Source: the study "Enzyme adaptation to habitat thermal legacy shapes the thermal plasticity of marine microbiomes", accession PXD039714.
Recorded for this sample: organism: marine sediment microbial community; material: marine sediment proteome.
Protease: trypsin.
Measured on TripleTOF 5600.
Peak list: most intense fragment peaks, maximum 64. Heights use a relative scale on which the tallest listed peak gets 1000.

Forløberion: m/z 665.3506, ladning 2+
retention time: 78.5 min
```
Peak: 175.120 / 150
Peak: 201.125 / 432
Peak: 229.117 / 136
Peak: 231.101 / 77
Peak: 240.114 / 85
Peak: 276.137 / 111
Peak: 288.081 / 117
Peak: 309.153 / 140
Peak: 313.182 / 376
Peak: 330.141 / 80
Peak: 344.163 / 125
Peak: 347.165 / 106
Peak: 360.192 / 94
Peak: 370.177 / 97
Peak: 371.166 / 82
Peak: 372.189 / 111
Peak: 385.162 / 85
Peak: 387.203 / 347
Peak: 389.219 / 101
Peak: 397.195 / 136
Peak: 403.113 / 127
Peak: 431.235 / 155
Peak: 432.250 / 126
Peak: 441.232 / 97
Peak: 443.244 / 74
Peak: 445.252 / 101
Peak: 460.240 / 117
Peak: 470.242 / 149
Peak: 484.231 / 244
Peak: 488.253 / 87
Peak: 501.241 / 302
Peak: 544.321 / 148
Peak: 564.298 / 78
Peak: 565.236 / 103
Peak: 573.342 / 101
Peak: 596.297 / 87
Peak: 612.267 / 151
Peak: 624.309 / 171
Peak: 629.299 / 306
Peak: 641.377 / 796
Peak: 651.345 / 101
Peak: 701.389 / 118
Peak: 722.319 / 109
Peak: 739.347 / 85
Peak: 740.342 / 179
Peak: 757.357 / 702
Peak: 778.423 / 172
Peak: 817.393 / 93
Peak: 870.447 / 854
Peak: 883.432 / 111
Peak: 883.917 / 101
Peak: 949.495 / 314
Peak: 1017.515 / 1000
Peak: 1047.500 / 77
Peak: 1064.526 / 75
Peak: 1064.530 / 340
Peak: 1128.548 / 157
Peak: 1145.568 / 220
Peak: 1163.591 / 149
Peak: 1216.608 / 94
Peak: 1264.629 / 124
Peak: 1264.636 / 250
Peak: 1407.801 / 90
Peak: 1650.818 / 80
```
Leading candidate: LAQFLQQNPDR
Reliability: 99%
Chemical formula: C58H92N18O18; Theoretical neutral mass: 1328.6837 Da; Mass error: +2.2 ppm; Matched intensity: 46%; Cleavages seen: 9 of 10; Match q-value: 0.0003; Order not shown by the fragments: P9-D10
Identified fragments:
- 175.12: y1
- 276.14: internal QF
- 313.18: b3
- 370.18: y3-NH3
- 371.17: internal QQN
- 387.20: y3
- 389.22: internal QFL
- 501.24: y4
- 573.34: b5
- 612.27: y5-NH3
- 629.30: y5
- 701.39: b6
- 739.35: y6-H2O
- 740.34: y6-NH3
- 757.36: y6
- 870.45: y7
- 1017.52: y8
- 1128.55: y9-NH3
- 1145.57: y9
- 1216.61: y10
Another precursor seems to contribute: DLDGDDVTVDGNHPLAGQR/3 at m/z 665.31, with b2 229.12, y4 431.24, y5 544.32, y6 641.38, y9 949.50, y10 1064.53, y11 1163.59, y12 1264.64